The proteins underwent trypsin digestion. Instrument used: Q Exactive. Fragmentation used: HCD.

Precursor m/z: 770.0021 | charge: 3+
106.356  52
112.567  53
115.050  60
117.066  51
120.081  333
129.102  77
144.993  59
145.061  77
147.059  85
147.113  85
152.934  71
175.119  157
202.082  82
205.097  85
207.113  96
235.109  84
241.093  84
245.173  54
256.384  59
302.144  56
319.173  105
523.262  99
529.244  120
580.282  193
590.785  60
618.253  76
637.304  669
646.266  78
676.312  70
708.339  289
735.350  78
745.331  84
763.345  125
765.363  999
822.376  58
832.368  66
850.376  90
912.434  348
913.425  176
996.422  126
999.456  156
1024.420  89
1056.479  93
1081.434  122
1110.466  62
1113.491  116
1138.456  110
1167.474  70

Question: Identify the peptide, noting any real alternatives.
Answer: SGGGGGRFSSC[Propionamide]GGGGGSFGAGGGFGSR (90%)

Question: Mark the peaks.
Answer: {"internal GG": 115.050, "a2": 117.066, "immonium F": 120.081, "b2": 145.061, "y1": 175.119, "b3": 202.082, "internal FG": 205.097, "internal FS-CO": 207.113, "internal FS": 235.109, "b4-H2O": 241.093, "y3-NH3": 302.144, "y3": 319.173, "y5": 523.262, "b7": 529.244, "y6": 580.282, "b15-NH3^2": 618.253, "y7": 637.304, "b16-H2O^2": 646.266, "b8": 676.312, "y8": 708.339, "a9": 735.350, "b9-H2O": 745.331, "b9": 763.345, "y9": 765.363, "b10-H2O": 832.368, "b10": 850.376, "y10": 912.434, "a11": 996.422, "y11": 999.456, "b11": 1024.420, "y12": 1056.479, "b12": 1081.434, "a13": 1110.466, "y13": 1113.491, "b13": 1138.456}

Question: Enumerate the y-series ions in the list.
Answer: y1, y3, y5, y6, y7, y8, y9, y10, y11, y12 and y13.